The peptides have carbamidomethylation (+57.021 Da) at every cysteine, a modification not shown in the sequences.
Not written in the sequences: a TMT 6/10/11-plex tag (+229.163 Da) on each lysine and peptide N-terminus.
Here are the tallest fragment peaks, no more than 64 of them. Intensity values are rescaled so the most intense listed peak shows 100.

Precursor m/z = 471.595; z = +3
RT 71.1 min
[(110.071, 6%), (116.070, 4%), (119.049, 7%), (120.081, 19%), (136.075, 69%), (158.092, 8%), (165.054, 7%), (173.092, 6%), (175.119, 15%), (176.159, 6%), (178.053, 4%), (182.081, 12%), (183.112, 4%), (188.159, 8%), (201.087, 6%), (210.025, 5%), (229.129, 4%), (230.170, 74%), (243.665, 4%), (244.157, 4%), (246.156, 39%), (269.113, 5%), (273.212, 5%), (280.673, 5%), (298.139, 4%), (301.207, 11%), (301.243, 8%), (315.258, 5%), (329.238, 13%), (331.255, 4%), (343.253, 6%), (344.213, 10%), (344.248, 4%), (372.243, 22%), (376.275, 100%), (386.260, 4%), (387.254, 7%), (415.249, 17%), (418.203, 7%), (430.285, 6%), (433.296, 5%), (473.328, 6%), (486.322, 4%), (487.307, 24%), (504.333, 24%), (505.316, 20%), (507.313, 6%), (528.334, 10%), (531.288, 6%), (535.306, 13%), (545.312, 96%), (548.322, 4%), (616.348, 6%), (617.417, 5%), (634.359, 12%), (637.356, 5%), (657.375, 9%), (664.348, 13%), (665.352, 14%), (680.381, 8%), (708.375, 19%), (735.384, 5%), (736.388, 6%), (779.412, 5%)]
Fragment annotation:
376.28,y1+ +K
505.32,y2+ +E
634.36,y3+ +E
329.24,b1+ +V
430.29,b2+ +T
545.31,b3+ +D
708.38,b4+ +Y
779.41,b5+ +A
487.31,y2-H2O+
244.16,y2-H2O++
616.35,y3-H2O+
301.24,a1+
680.38,a4+
173.09,internal AE-CO
201.09,internal AE
136.08,imm. Y
230.17,whole tag
What it could be:
#1 VTDYAEEK [99%]
Mods: only the fixed ones | Chemical formula: C57[13C]8H103N11[15N]2O21 | Theoretical neutral mass: 1411.7601 Da | Matched intensity: 54% | Source protein: Huntingtin-interacting protein K (HYPK, Q9NX55) | Protein positions: 38-45 | Neutral mass: 1411.763 Da | Order taken from the database: none

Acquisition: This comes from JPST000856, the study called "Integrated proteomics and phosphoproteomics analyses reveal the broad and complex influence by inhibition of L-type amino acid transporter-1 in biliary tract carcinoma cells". This one is from Homo sapiens. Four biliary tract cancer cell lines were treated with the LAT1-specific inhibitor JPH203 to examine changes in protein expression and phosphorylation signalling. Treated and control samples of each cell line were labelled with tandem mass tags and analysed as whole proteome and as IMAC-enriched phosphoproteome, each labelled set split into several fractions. Recorded for this sample: strain: KKU-213; material: biliary tract cancer cells; extract: whole proteome. Proteolysis was carried out with trypsin. Data acquired on Q Exactive.